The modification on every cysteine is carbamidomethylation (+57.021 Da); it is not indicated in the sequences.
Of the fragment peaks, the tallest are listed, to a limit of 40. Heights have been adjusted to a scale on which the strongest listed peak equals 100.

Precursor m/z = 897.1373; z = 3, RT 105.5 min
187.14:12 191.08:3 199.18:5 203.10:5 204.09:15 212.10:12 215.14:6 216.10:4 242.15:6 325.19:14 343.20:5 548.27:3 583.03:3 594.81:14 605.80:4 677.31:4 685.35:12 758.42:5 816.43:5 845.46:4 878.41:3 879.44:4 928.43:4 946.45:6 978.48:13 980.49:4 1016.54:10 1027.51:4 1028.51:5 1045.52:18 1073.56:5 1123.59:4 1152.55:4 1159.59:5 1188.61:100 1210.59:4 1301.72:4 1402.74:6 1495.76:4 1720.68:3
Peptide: TLQSSNSDLVLQTLPLSTLESENAK picked at isotope +1
Reliability: 90%
Mods: none | Molecular formula: C114H194N30O44 | Explained intensity: 66% | Backbone bonds with an ion: 10 of 24 | Protein's organism: Homo sapiens | Order not shown by the fragments: T1-L2, S4-L9, L11-Q12, P15-L16, S17-L19, S21-K25
Annotated peaks:
187.14 12 a_2
191.08 3 unknown
199.18 5 unknown
203.10 5 unknown
204.09 15 unknown
212.10 12 unknown
215.14 6 b_2
216.10 4 int(QS)
242.15 6 int(LQ)
325.19 14 b_3-H2O
343.20 5 b_3
548.27 3 y_5
583.03 3 unknown
594.81 14 y_11(2+)
605.80 4 unknown
677.31 4 y_6
685.35 12 unknown
758.42 5 unknown
816.43 5 unknown
845.46 4 unknown
878.41 3 unknown
879.44 4 unknown
928.43 4 b_9-H2O
946.45 6 b_9
978.48 13 y_9
980.49 4 unknown
1016.54 10 unknown
1027.51 4 b_10-H2O
1028.51 5 b_10-NH3
1045.52 18 b_10
1073.56 5 y_10-H2O
1123.59 4 unknown
1152.55 4 unknown
1159.59 5 unknown
1188.61 100 y_11
1210.59 4 unknown
1301.72 4 y_12
1402.74 6 y_13
1495.76 4 unknown
1720.68 3 unknown

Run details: The sample comes from Homo sapiens. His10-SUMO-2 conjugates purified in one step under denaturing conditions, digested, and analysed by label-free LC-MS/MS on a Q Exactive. Recorded for this sample: strain: U2OS; extract: His10-SUMO-2 conjugate purification (denaturing). The sample was digested using trypsin. Peptides were fragmented with HCD.